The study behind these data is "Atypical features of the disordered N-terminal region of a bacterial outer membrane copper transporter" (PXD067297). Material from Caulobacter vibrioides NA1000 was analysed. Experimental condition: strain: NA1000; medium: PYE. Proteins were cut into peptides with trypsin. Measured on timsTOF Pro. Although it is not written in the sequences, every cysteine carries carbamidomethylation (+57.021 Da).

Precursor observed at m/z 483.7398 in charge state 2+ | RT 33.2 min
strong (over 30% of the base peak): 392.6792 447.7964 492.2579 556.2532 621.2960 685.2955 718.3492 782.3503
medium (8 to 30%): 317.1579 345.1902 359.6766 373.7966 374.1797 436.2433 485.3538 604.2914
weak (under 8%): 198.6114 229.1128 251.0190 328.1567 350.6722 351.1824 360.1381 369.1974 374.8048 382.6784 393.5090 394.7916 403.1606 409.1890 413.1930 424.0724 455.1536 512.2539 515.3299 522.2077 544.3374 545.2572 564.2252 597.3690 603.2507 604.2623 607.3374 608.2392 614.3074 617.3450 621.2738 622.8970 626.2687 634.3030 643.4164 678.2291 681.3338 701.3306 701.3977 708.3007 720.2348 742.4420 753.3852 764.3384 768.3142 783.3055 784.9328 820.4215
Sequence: ALPEFSM(ox)R
Assignment confidence: 0.98
Other candidates: none close
Calculated mass: 965.4641 Da
Error: +1.0 ppm
Matched intensity: 54%
Cleavages seen: 4 of 7
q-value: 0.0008
From protein: Small ribosomal subunit protein uS2 (rpsB, B8GWS3)
Protein positions: 2-9
Organism: Caulobacter vibrioides
Measured neutral mass: 965.465 Da
Annotated peaks: y3-CH4SO 345.1902, y6-H2O++ 382.6784, y3 409.1890, y4-CH4SO 492.2579, y4 556.2532, int(PEFSM(ox)) 608.2392, y5-CH4SO 621.2960, y5 685.2955, y6-CH4SO 718.3492, y6-H2O 764.3384, y6 782.3503